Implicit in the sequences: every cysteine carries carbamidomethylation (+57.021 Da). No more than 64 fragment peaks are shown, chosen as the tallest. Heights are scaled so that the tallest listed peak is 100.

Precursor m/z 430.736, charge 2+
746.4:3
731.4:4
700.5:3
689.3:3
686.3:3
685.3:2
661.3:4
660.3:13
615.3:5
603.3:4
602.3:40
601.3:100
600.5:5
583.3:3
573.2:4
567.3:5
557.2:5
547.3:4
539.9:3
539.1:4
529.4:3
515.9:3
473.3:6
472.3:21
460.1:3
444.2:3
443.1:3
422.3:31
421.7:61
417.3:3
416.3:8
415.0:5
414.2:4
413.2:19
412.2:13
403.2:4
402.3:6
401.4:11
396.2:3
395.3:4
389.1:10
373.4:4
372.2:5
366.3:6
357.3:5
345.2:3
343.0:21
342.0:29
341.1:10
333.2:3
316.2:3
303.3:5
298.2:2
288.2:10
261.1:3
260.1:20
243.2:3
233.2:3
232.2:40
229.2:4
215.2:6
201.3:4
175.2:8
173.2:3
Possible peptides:
1. CVEALIR - 0.99
Mods: only the fixed ones; Elemental formula: C36H65N11O11S; Calculated mass: 859.4586 Da; Share of listed intensity explained: 54%; Cleavages seen: 6 of 6; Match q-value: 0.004; From protein: Histone deacetylase domain-containing protein (CHLRE_11g477800v5, A0A2K3D8H4); Location: 79-85; Species: Chlamydomonas reinhardtii; Neutral mass: 859.457 Da
Fragment matches: 601.3 -> y5, 421.7 -> parent-H2O++, 602.3 -> y5 13C, 232.2 -> a2, 472.3 -> y4, 260.1 -> b2, 401.4 -> y3, 288.2 -> y2, 389.1 -> b3, 175.2 -> y1, 473.3 -> y4 13C, 573.2 -> b5, 460.1 -> b4, 700.5 -> y6, 583.3 -> y5-H2O, 686.3 -> b6

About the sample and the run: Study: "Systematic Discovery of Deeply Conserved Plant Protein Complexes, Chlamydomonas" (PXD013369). The analysed material came from Chlamydomonas reinhardtii. Conditions of this sample: run type: fraction series; material: whole cells; fraction: 50. The digesting enzyme was trypsin. Precursors were fragmented using CID. Fragment masses are of low resolution, good to about 0.5 m/z.